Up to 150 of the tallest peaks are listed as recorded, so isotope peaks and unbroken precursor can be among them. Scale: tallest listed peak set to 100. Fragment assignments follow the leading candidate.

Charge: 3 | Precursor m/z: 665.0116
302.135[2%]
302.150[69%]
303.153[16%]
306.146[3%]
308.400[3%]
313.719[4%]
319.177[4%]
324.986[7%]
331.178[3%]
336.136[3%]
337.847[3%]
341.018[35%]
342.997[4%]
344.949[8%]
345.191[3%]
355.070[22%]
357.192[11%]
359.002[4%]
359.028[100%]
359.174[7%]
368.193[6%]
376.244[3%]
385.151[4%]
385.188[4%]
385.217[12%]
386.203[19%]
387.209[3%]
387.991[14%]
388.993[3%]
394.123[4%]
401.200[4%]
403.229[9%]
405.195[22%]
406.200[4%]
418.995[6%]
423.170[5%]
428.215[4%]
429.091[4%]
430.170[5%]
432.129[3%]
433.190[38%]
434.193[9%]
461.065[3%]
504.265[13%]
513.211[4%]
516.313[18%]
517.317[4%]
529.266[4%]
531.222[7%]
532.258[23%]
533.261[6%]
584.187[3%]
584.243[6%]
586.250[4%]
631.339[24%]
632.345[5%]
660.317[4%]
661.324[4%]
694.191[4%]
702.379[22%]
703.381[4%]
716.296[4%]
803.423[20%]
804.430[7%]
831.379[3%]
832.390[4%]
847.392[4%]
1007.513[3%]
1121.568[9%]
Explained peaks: internal-PGF = 302.150, internal-PGF isotope = 303.153, internal-GFT = 306.146, internal-GFM = 336.136, internal-MVQ = 359.174, y_3-H2O = 385.217, y_3-NH3 = 386.203, y_3-NH3 isotope = 387.209, internal-TADL = 401.200, y_3 = 403.229, internal-ADLQ = 428.215, internal-PGFM = 433.190, internal-PGFM isotope = 434.193, y_9++ = 504.265, y_4 = 516.313, y_4 isotope = 517.317, internal-PGFMV = 532.258, internal-PGFMV isotope = 533.261, y_5 = 631.339, y_5 isotope = 632.345, internal-PGFMVQ = 660.317, internal-PGFMVQ isotope = 661.324, y_6 = 702.379, y_6 isotope = 703.381, y_7 = 803.423, y_7 isotope = 804.430, y_9 = 1007.513
Call: VIPGFMVQGGGFTADLQQK (very likely)
PTMs: none | Chemical formula: C90H141N23O26S | Error: -0.5 ppm | Matched intensity: 50% | Cleavages seen: 6 of 18

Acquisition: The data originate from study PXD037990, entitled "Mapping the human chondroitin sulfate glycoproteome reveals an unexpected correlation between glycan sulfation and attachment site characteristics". Sample conditions: organism: Homo sapiens; material: urine; clinical group: healthy; extract: strong anion exchange enriched chondroitin sulfate glycopeptides. The protease used was trypsin. Spectra from Orbitrap Fusion, fragmentation method HCD.